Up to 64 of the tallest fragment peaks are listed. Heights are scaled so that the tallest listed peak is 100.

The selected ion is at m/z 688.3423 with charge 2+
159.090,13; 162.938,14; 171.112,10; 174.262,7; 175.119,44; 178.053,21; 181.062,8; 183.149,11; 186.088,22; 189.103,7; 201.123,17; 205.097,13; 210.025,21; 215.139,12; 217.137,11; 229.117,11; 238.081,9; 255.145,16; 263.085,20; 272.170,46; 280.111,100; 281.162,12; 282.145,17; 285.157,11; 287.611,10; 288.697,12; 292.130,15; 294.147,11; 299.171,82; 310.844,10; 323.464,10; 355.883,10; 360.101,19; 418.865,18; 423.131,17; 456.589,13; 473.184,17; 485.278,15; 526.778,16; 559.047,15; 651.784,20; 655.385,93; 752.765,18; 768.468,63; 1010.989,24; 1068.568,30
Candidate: C(+57.02)FDNALGINVPR [near certain, 99%]
Modifications: carbamidomethylation on C1; Monoisotopic mass: 1374.6714 Da; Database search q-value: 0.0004; Precursor neutral mass: 1374.670 Da; Residues the ladder does not order: C1-F2, N4-A5, G7-I8, N9-V10
Annotated peaks:
159.090,13 unknown; 162.938,14 unknown; 171.112,10 internal-LG; 174.262,7 unknown; 175.119,44 y1+; 178.053,21 unknown; 181.062,8 unknown; 183.149,11 unknown; 186.088,22 internal-NA; 189.103,7 unknown; 201.123,17 unknown; 205.097,13 unknown; 210.025,21 unknown; 215.139,12 unknown; 217.137,11 unknown; 229.117,11 unknown; 238.081,9 unknown; 255.145,16 y2-NH3+; 263.085,20 unknown; 272.170,46 y2+; 280.111,100 a2+; 281.162,12 unknown; 282.145,17 unknown; 285.157,11 unknown; 287.611,10 unknown; 288.697,12 unknown; 292.130,15 unknown; 294.147,11 unknown; 299.171,82 internal-NAL; 310.844,10 unknown; 323.464,10 unknown; 355.883,10 unknown; 360.101,19 unknown; 418.865,18 unknown; 423.131,17 b3+; 456.589,13 unknown; 473.184,17 unknown; 485.278,15 y4+; 526.778,16 unknown; 559.047,15 unknown; 651.784,20 unknown; 655.385,93 y6+; 752.765,18 unknown; 768.468,63 y7+; 1010.989,24 unknown; 1068.568,30 y10+

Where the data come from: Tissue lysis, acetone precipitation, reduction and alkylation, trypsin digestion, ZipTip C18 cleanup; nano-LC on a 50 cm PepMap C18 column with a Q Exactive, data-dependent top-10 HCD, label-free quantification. Proteolysis: trypsin. Instrument of acquisition: Q Exactive.